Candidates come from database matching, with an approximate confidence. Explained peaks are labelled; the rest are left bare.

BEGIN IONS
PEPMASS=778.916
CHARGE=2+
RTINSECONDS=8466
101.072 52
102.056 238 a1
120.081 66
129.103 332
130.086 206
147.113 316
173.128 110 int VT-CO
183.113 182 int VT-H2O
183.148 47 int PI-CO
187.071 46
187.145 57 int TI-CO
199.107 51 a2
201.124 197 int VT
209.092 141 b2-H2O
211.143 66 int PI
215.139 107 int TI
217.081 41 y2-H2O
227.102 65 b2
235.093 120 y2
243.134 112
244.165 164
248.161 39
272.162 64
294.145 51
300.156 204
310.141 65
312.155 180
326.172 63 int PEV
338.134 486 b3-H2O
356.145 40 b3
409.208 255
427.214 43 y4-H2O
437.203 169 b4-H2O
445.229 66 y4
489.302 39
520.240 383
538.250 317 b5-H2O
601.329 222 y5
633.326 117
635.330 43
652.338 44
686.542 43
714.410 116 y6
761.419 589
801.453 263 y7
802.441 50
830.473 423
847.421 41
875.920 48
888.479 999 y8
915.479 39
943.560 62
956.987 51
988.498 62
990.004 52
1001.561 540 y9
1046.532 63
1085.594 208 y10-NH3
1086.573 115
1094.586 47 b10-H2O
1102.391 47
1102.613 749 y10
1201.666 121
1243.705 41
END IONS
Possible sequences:
1) EPEVTISSIRPISE (confidence 99%)
Modifications: none; Molecular formula: C67H113N17O25; Matched intensity: 55%; Source protein: ADP-ribosylation factor GTPase-activating protein 2 (ARFGAP2, Q8N6H7); Location: 388-401; Taxon: Homo sapiens; Order not shown by the fragments: E1-P2, P11-I12, S13-E14

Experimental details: Sample source (organism): Homo sapiens. The sample: method: Q Exactive, LC-MS/MS. These are HCD spectra.